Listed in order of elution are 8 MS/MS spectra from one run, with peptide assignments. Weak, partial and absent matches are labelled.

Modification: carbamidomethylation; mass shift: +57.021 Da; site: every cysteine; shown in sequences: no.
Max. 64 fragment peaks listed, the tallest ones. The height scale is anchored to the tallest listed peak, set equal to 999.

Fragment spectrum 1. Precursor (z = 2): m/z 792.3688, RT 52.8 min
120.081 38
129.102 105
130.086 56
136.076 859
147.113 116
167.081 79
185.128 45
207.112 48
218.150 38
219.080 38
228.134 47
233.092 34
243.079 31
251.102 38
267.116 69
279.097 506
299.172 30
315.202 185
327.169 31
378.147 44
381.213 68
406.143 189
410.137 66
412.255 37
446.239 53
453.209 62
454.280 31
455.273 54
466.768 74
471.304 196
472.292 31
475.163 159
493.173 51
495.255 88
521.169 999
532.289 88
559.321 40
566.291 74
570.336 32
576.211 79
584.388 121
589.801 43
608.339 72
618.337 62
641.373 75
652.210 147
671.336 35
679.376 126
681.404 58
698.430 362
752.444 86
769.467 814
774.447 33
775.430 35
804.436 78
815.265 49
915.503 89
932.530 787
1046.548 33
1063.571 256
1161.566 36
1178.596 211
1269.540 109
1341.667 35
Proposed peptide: [Gln->pyro-Glu]-QMYDMYANLRPAK
Probability correct: 0.80
Runners-up: [Gln->pyro-Glu]-QMYDMYANIRPAK (prob. 0.15)
Mass alone cannot separate the I and L versions.
Matched peaks under the best match:
120.081 38 ?
129.102 105 y1-H2O
130.086 56 y1-NH3
136.076 859 immonium Y
147.113 116 y1
167.081 79 ?
185.128 45 ?
207.112 48 ?
218.150 38 y2
219.080 38 ?
228.134 47 int NL
233.092 34 ?
243.079 31 b2
251.102 38 int YD-CO
267.116 69 ?
279.097 506 int YD
299.172 30 int ANL
315.202 185 y3
327.169 31 ?
378.147 44 a3
381.213 68 ?
406.143 189 b3
410.137 66 int MYD
412.255 37 ?
446.239 53 ?
453.209 62 ?
454.280 31 y4-NH3
455.273 54 int ANLR
466.768 74 y8++
471.304 196 y4
472.292 31 ?
475.163 159 ?
493.173 51 a4
495.255 88 ?
521.169 999 b4
532.289 88 y9++
559.321 40 ?
566.291 74 ?
570.336 32 ?
576.211 79 ?
584.388 121 y5
589.801 43 y10++
608.339 72 ?
618.337 62 ?
641.373 75 ?
652.210 147 b5
671.336 35 y11++
679.376 126 ?
681.404 58 y6-NH3
698.430 362 y6
752.444 86 y7-NH3
769.467 814 y7
774.447 33 ?
775.430 35 ?
804.436 78 ?
815.265 49 ?
915.503 89 y8-NH3
932.530 787 y8
1046.548 33 y9-NH3
1063.571 256 y9
1161.566 36 y10-NH3
1178.596 211 y10
1269.540 109 b10
1341.667 35 y11

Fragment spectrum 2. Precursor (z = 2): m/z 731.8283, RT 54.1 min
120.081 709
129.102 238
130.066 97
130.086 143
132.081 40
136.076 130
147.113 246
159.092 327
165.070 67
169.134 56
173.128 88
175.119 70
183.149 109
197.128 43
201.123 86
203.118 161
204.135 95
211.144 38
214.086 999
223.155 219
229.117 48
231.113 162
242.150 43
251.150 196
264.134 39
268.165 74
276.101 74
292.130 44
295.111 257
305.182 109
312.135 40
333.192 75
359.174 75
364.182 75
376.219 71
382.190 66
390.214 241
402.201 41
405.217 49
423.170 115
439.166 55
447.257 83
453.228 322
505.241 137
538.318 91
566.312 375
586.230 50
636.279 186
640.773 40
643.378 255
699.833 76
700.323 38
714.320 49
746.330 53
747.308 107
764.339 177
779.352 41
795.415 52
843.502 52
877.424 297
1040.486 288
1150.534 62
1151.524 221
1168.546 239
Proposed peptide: FM[Oxidation]QYLQMDGWK
Probability correct: 0.99
Calculated monoisotopic mass: 1461.6421 Da
Matched peaks:
120.081 709 immonium F
129.102 238 y1-H2O
130.066 97 ?
130.086 143 y1-NH3
132.081 40 ?
136.076 130 immonium Y
147.113 246 y1
159.092 327 immonium W
165.070 67 ?
169.134 56 ?
173.128 88 ?
175.119 70 ?
183.149 109 ?
197.128 43 ?
201.123 86 ?
203.118 161 ?
204.135 95 ?
211.144 38 ?
214.086 999 ?
223.155 219 ?
229.117 48 ?
231.113 162 b2-CH4SO
242.150 43 int LQ
251.150 196 ?
264.134 39 int QY-CO
268.165 74 ?
276.101 74 int M[Oxidation]Q
292.130 44 int QY
295.111 257 b2
305.182 109 ?
312.135 40 ?
333.192 75 y2
359.174 75 b3-CH4SO
364.182 75 ?
376.219 71 ?
382.190 66 ?
390.214 241 y3
402.201 41 ?
405.217 49 ?
423.170 115 b3
439.166 55 int M[Oxidation]QY
447.257 83 ?
453.228 322 ?
505.241 137 y4
538.318 91 ?
566.312 375 ?
586.230 50 b4
636.279 186 y5
640.773 40 ?
643.378 255 ?
699.833 76 parent-CH4SO++
700.323 38 ?
714.320 49 ?
746.330 53 y6-H2O
747.308 107 y6-NH3
764.339 177 y6
779.352 41 ?
795.415 52 ?
843.502 52 ?
877.424 297 y7
1040.486 288 y8
1150.534 62 y9-H2O
1151.524 221 y9-NH3
1168.546 239 y9

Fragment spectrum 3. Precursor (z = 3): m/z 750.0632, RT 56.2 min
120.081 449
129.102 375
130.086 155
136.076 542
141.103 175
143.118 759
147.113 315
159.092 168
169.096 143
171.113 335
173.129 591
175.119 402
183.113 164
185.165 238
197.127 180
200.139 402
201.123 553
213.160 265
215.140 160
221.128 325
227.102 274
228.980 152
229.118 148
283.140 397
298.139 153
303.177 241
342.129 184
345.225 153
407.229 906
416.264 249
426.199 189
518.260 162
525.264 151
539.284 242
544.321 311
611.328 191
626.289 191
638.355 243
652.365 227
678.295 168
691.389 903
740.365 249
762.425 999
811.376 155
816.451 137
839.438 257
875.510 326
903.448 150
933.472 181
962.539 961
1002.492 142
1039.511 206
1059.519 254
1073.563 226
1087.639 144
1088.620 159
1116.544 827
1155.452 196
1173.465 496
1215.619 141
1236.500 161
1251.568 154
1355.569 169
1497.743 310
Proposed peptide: VPEAQLIPANVGGYVEHEGIR
Probability correct: 0.99
Calculated monoisotopic mass: 2247.1648 Da
Matched peaks:
120.081 449 ?
129.102 375 ?
130.086 155 ?
136.076 542 immonium Y
141.103 175 ?
143.118 759 ?
147.113 315 ?
159.092 168 ?
169.096 143 ?
171.113 335 ?
173.129 591 ?
175.119 402 y1
183.113 164 ?
185.165 238 ?
197.127 180 b2
200.139 402 ?
201.123 553 ?
213.160 265 ?
215.140 160 ?
221.128 325 ?
227.102 274 ?
228.980 152 ?
229.118 148 ?
283.140 397 int PAN
298.139 153 int PEA
303.177 241 ?
342.129 184 ?
345.225 153 y3
407.229 906 ?
416.264 249 ?
426.199 189 int PEAQ
518.260 162 ?
525.264 151 b5
539.284 242 int PEAQL
544.321 311 ?
611.328 191 y5
626.289 191 ?
638.355 243 b6
652.365 227 int PEAQLI
678.295 168 ?
691.389 903 ?
740.365 249 y6
762.425 999 ?
811.376 155 ?
816.451 137 ?
839.438 257 y7
875.510 326 ?
903.448 150 ?
933.472 181 ?
962.539 961 ?
1002.492 142 y8
1039.511 206 ?
1059.519 254 y9
1073.563 226 ?
1087.639 144 ?
1088.620 159 ?
1116.544 827 y10
1155.452 196 ?
1173.465 496 ?
1215.619 141 y11
1236.500 161 ?
1251.568 154 ?
1355.569 169 ?
1497.743 310 y14

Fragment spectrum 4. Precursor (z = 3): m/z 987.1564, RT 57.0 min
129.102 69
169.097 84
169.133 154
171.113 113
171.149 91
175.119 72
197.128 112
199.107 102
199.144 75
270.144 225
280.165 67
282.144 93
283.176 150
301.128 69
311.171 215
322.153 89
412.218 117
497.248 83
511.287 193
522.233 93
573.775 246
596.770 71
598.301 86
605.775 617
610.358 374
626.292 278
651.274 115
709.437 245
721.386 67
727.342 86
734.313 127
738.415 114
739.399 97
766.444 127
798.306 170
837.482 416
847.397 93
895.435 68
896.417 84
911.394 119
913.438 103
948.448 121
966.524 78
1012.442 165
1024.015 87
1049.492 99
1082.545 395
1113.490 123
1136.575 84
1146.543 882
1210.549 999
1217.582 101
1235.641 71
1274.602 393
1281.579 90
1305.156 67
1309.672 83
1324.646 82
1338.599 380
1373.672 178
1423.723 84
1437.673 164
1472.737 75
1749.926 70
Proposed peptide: VSTPVNWEPGKEVVVGAPTTLM[Oxidation]EAEM[Oxidation]R
Probability correct: 0.99
Calculated monoisotopic mass: 2958.4467 Da
Matched peaks:
129.102 69 ?
169.097 84 b2-H2O
169.133 154 int PV-CO
171.113 113 int TP-CO
171.149 91 int VV-CO
175.119 72 y1
197.128 112 int PV
199.107 102 int TP
199.144 75 int VV
270.144 225 b3-H2O
280.165 67 ?
282.144 93 ?
283.176 150 int PGK
301.128 69 int NW
311.171 215 int PVN
322.153 89 y2
412.218 117 int TPVN
497.248 83 int PVNW
511.287 193 int PGKEV
522.233 93 y4
573.775 246 y10-CH4SO++
596.770 71 y10-H2O++
598.301 86 b11++
605.775 617 y10++
610.358 374 int PGKEVV
626.292 278 int PVNWE
651.274 115 y5
709.437 245 ?
721.386 67 ?
727.342 86 ?
734.313 127 y6-CH4SO
738.415 114 ?
739.399 97 ?
766.444 127 ?
798.306 170 y6
837.482 416 ?
847.397 93 y7-CH4SO
895.435 68 b8-H2O
896.417 84 b8-NH3
911.394 119 y7
913.438 103 b8
948.448 121 y8-CH4SO
966.524 78 ?
1012.442 165 y8
1024.015 87 y19++
1049.492 99 b10-H2O
1082.545 395 ?
1113.490 123 y9
1136.575 84 ?
1146.543 882 y10-CH4SO
1210.549 999 y10
1217.582 101 y11-CH4SO
1235.641 71 ?
1274.602 393 y12-CH4SO
1281.579 90 y11
1305.156 67 ?
1309.672 83 ?
1324.646 82 b12
1338.599 380 y12
1373.672 178 y13-CH4SO
1423.723 84 b13
1437.673 164 y13
1472.737 75 y14-CH4SO
1749.926 70 b17

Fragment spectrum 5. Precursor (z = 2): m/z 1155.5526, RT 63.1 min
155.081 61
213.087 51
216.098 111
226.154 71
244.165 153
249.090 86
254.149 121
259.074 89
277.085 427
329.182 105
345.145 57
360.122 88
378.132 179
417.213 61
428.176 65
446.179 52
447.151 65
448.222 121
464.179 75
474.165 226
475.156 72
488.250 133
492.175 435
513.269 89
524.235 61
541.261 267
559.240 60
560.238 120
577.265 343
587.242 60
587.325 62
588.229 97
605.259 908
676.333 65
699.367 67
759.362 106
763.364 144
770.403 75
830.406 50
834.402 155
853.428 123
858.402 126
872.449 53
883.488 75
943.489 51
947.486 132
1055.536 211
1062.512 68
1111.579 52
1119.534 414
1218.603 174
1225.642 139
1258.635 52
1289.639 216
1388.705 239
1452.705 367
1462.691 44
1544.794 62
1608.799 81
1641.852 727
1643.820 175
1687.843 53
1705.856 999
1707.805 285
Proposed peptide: M[Oxidation]ETNLPGVYAVGDIASVEGM[Oxidation]PK
Probability correct: 0.99
Calculated monoisotopic mass: 2309.0919 Da
Matched peaks:
155.081 61 int PG
213.087 51 b2-CH4SO
216.098 111 int TN
226.154 71 y2-H2O
244.165 153 y2
249.090 86 a2
254.149 121 int PGV
259.074 89 b2-H2O
277.085 427 b2
329.182 105 int TNL
345.145 57 ?
360.122 88 b3-H2O
378.132 179 b3
417.213 61 int PGVY
428.176 65 b4-CH4SO
446.179 52 ?
447.151 65 ?
448.222 121 y4
464.179 75 a4
474.165 226 b4-H2O
475.156 72 ?
488.250 133 int PGVYA
492.175 435 b4
513.269 89 y5-CH4SO
524.235 61 ?
541.261 267 b5-CH4SO
559.240 60 ?
560.238 120 y5-NH3
577.265 343 y5
587.242 60 ?
587.325 62 ?
588.229 97 b5-NH3
605.259 908 b5
676.333 65 y6
699.367 67 y7-CH4SO
759.362 106 ?
763.364 144 y7
770.403 75 y8-CH4SO
830.406 50 a8
834.402 155 y8
853.428 123 y17++
858.402 126 b8
872.449 53 ?
883.488 75 y9-CH4SO
943.489 51 ?
947.486 132 y9
1055.536 211 y11-CH4SO
1062.512 68 y10
1111.579 52 ?
1119.534 414 y11
1218.603 174 y12
1225.642 139 y13-CH4SO
1258.635 52 ?
1289.639 216 y13
1388.705 239 y14-CH4SO
1452.705 367 y14
1462.691 44 ?
1544.794 62 y16-CH4SO
1608.799 81 y16
1641.852 727 y17-CH4SO
1643.820 175 ?
1687.843 53 y17-H2O
1705.856 999 y17
1707.805 285 ?

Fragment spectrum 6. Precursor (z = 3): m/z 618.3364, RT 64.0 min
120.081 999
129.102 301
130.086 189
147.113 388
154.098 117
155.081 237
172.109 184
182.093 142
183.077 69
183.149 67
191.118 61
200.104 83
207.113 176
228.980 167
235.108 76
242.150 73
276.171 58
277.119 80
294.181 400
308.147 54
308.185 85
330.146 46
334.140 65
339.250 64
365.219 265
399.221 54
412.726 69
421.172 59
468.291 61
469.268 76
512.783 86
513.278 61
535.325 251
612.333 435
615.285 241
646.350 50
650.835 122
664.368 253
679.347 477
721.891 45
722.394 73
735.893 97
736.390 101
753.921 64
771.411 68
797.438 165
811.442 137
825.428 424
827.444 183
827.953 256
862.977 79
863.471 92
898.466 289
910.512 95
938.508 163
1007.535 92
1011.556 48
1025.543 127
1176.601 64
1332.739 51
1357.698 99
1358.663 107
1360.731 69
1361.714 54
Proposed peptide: QAFERPLISFEGIAFK
Probability correct: 0.99
Calculated monoisotopic mass: 1851.9883 Da
Matched peaks:
120.081 999 immonium F
129.102 301 y1-H2O
130.086 189 y1-NH3
147.113 388 y1
154.098 117 ?
155.081 237 ?
172.109 184 a2
182.093 142 b2-H2O
183.077 69 b2-NH3
183.149 67 ?
191.118 61 ?
200.104 83 b2
207.113 176 int SF-CO
228.980 167 ?
235.108 76 int SF
242.150 73 int GIA
276.171 58 y2-H2O
277.119 80 int FE
294.181 400 y2
308.147 54 b5-NH3++
308.185 85 ?
330.146 46 b3-NH3
334.140 65 int FEG
339.250 64 ?
365.219 265 y3
399.221 54 ?
412.726 69 b7-H2O++
421.172 59 int SFEG
468.291 61 ?
469.268 76 b8-H2O++
512.783 86 b9-H2O++
513.278 61 b9-NH3++
535.325 251 y5
612.333 435 parent-H2O+++
615.285 241 b5-NH3
646.350 50 y6-H2O
650.835 122 b11-H2O++
664.368 253 y6
679.347 477 b12-H2O++
721.891 45 ?
722.394 73 ?
735.893 97 b13-H2O++
736.390 101 b13-NH3++
753.921 64 y13++
771.411 68 b14-H2O++
797.438 165 ?
811.442 137 y7
825.428 424 b7-NH3
827.444 183 y14++
827.953 256 ?
862.977 79 y15++
863.471 92 y15++ M+1
898.466 289 y8
910.512 95 ?
938.508 163 b8-NH3
1007.535 92 ?
1011.556 48 y9
1025.543 127 b9-NH3
1176.601 64 ?
1332.739 51 ?
1357.698 99 b12-H2O
1358.663 107 b12-NH3
1360.731 69 ?
1361.714 54 ?

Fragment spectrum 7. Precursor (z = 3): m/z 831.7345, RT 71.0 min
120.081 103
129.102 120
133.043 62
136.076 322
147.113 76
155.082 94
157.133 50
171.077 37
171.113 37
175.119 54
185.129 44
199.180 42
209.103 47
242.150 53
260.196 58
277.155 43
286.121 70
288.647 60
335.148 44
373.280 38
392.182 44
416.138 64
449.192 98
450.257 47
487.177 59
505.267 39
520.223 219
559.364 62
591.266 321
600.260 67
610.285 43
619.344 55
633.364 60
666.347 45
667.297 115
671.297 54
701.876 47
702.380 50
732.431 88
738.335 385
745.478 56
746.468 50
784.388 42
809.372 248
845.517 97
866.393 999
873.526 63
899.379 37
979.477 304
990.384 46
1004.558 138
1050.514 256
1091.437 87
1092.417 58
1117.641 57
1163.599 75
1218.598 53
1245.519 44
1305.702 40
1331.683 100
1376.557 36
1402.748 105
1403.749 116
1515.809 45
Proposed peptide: HALQCGYCTPGMIMQSVWLLK
Probability correct: 0.99
Calculated monoisotopic mass: 2492.1837 Da
Matched peaks:
120.081 103 ?
129.102 120 y1-H2O
133.043 62 immonium C(cam)
136.076 322 immonium Y
147.113 76 y1
155.082 94 ?
157.133 50 ?
171.077 37 ?
171.113 37 ?
175.119 54 ?
185.129 44 ?
199.180 42 ?
209.103 47 b2
242.150 53 ?
260.196 58 y2
277.155 43 ?
286.121 70 int PGM
288.647 60 ?
335.148 44 ?
373.280 38 y3
392.182 44 ?
416.138 64 ?
449.192 98 ?
450.257 47 ?
487.177 59 ?
505.267 39 ?
520.223 219 ?
559.364 62 y4
591.266 321 ?
600.260 67 ?
610.285 43 b5
619.344 55 ?
633.364 60 ?
666.347 45 ?
667.297 115 b6
671.297 54 ?
701.876 47 y12++
702.380 50 y12++ M+1
732.431 88 ?
738.335 385 ?
745.478 56 ?
746.468 50 ?
784.388 42 ?
809.372 248 ?
845.517 97 ?
866.393 999 ?
873.526 63 y7
899.379 37 ?
979.477 304 ?
990.384 46 b8
1004.558 138 y8
1050.514 256 ?
1091.437 87 b9
1092.417 58 ?
1117.641 57 y9
1163.599 75 ?
1218.598 53 ?
1245.519 44 b11
1305.702 40 y11
1331.683 100 ?
1376.557 36 b12
1402.748 105 y12
1403.749 116 y12 M+1
1515.809 45 ?

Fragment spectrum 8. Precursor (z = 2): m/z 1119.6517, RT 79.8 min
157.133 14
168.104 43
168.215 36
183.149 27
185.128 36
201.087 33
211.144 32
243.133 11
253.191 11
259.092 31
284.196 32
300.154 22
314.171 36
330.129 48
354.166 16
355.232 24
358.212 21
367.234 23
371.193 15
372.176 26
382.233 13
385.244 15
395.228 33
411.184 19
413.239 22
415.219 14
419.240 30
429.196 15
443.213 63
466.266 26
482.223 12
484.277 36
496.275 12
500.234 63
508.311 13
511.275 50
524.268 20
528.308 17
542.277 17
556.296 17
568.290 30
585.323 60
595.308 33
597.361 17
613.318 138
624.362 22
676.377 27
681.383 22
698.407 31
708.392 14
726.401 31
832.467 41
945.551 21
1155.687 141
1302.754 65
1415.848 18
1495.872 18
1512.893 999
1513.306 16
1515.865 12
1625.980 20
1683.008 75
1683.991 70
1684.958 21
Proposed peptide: LAEELGIPIFPIIGVGSLPFR
Probability correct: 0.99
Calculated monoisotopic mass: 2237.2824 Da
Matched peaks:
157.133 14 a2
168.104 43 ?
168.215 36 ?
183.149 27 int IP-CO
185.128 36 b2
201.087 33 int AE
211.144 32 int IP
243.133 11 int EL
253.191 11 ?
259.092 31 int EE
284.196 32 int LGI
300.154 22 int ELG
314.171 36 b3
330.129 48 int AEE
354.166 16 int EEL-H2O
355.232 24 ?
358.212 21 int PIF
367.234 23 ?
371.193 15 ?
372.176 26 int EEL
382.233 13 ?
385.244 15 ?
395.228 33 ?
411.184 19 ?
413.239 22 int ELGI
415.219 14 a4
419.240 30 y3
429.196 15 int EELG
443.213 63 b4
466.266 26 ?
482.223 12 ?
484.277 36 ?
496.275 12 ?
500.234 63 ?
508.311 13 ?
511.275 50 ?
524.268 20 ?
528.308 17 ?
542.277 17 ?
556.296 17 b5
568.290 30 ?
585.323 60 a6
595.308 33 b6-H2O
597.361 17 ?
613.318 138 b6
624.362 22 ?
676.377 27 y6
681.383 22 ?
698.407 31 a7
708.392 14 b7-H2O
726.401 31 b7
832.467 41 y8
945.551 21 y9
1155.687 141 y11
1302.754 65 y12
1415.848 18 y13
1495.872 18 y14-NH3
1512.893 999 y14
1513.306 16 ?
1515.865 12 ?
1625.980 20 y15
1683.008 75 y16
1683.991 70 ?
1684.958 21 ?

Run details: Recorded for this sample: organism: Metallosphaera javensis and Candidatus Micrarchaeota ARM-1; material: whole cells; treatment: co-culture with symbiont ARM-1. Protein cleavage by trypsin. The fragmentation method was HCD, and the measurements were made on Orbitrap Exploris 480.